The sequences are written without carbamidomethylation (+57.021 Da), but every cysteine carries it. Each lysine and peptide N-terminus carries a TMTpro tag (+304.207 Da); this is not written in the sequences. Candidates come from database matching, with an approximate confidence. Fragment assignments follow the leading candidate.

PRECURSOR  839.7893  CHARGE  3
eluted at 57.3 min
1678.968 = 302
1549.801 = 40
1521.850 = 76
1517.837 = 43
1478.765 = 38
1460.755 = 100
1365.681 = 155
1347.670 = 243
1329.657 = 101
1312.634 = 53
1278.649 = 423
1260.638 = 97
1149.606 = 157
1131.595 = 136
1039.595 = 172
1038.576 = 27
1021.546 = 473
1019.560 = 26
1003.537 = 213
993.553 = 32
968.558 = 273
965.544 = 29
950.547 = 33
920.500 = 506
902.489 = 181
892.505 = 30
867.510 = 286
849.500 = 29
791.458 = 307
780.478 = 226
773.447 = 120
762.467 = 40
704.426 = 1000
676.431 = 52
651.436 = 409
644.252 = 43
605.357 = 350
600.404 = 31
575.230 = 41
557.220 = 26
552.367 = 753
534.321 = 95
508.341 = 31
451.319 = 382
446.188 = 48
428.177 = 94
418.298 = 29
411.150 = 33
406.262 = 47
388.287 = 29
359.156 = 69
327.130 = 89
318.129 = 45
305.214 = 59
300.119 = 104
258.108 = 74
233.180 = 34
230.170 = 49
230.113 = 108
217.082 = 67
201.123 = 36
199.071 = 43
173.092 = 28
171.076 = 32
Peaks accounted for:
451.319,y1
552.367,y2
651.436,y3
780.478,y4
867.510,y5
968.558,y6
1039.595,y7
406.262,b1
534.321,b2
605.357,b3
704.426,b4
791.458,b5
920.500,b6
1021.546,b7
1149.606,b8
1278.649,b9
1365.681,b10
1478.765,b11
1549.801,b12
762.467,y4-H2O
849.500,y5-H2O
950.547,y6-H2O
773.447,b5-H2O
902.489,b6-H2O
1003.537,b7-H2O
1131.595,b8-H2O
1260.638,b9-H2O
1347.670,b10-H2O
1460.755,b11-H2O
676.431,a4
892.505,a6
993.553,a7
173.092,int(AT)
199.071,int(SE-H2O)
201.123,int(SL)
217.082,int(SE)
230.113,int(TQ)
258.108,int(QE)
300.119,int(SET-H2O)
318.129,int(SET)
359.156,int(ETQ)
446.188,int(SETQ)
305.214,intact tag
Match: TQAVSETQESLATSEVTK
ID confidence: confident, 99%
Explained intensity: 87% | Backbone bonds with an ion: 17 of 17 | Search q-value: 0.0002

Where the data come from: The sample was sourced from Rattus norvegicus. Sample details: material: hippocampus; time: aged (70 weeks old at start); tmt mix: ethanol gavage and water gavage rats; fraction: 16. The digest was prepared with trypsin. Measured on Q Exactive HF.